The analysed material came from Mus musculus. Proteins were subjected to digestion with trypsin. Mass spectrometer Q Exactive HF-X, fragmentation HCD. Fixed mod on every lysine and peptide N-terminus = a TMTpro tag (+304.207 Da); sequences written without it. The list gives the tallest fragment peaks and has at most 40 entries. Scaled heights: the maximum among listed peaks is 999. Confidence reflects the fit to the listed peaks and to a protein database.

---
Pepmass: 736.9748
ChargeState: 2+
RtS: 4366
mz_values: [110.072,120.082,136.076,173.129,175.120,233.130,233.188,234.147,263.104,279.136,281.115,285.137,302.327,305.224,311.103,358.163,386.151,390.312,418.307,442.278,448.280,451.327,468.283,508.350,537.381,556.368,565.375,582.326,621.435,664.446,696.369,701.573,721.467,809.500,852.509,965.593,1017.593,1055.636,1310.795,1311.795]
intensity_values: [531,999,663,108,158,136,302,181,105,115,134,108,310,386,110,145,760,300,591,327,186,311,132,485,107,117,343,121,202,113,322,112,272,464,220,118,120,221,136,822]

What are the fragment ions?
451.327 = y1, 508.350 = y2, 621.435 = y3, 809.500 = y5, 1055.636 = y7, 418.307 = b1, 565.375 = b2, 664.446 = b3, 721.467 = b4, 852.509 = b5, 965.593 = b6, 390.312 = a1, 537.381 = a2, 120.082 = immonium F

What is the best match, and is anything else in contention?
{"LFVGMLGK": "99%"}

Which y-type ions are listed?
y1, y2, y3, y5 and y7.

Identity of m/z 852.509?
Peak m/z 852.509 -> b5: the first 5 residues (LFVGM), charge 1+.

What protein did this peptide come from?
CUGBP Elav-like family member 3 (Celf3, Q8CIN6), residues 96 to 103; number of other genes with the same peptide: 1.